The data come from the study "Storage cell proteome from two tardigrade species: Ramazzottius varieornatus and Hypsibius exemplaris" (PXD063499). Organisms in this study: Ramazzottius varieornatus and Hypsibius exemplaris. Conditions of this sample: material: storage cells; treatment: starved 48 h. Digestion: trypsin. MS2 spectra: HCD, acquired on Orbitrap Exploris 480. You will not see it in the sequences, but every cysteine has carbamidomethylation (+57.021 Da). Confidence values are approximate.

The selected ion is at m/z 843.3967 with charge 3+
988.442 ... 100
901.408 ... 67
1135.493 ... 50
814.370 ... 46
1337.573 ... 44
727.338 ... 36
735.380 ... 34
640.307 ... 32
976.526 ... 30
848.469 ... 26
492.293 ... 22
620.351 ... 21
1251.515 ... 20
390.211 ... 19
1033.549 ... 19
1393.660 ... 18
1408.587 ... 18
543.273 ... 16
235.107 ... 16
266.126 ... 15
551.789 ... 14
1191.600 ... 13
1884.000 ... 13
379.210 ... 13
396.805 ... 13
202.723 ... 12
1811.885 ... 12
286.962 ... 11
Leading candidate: AGHLLQDLQGSASDFSSSSSYSQR
P(correct): 99%
Alternative assignments: none found
Formula: C105H162N32O41
Theoretical neutral mass: 2527.1575 Da
Share of listed intensity explained: 87%
Bonds covered: 17 of 23
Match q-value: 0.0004
Organism: Ramazzottius varieornatus
Measured neutral mass: 2527.168 Da
Residues the ladder does not order: A1-H3, S13-D14, S20-Y21, S22-R24
Peak annotations: 235.107 internal FS; 266.126 b3; 379.210 b4; 390.211 y3; 492.293 b5; 551.789 b11-H2O 2+; 620.351 b6; 640.307 y5; 727.338 y6; 735.380 b7; 814.370 y7; 848.469 b8; 901.408 y8; 976.526 b9; 988.442 y9; 1033.549 b10; 1135.493 y10; 1191.600 b12; 1337.573 y12; 1393.660 b14; 1408.587 y13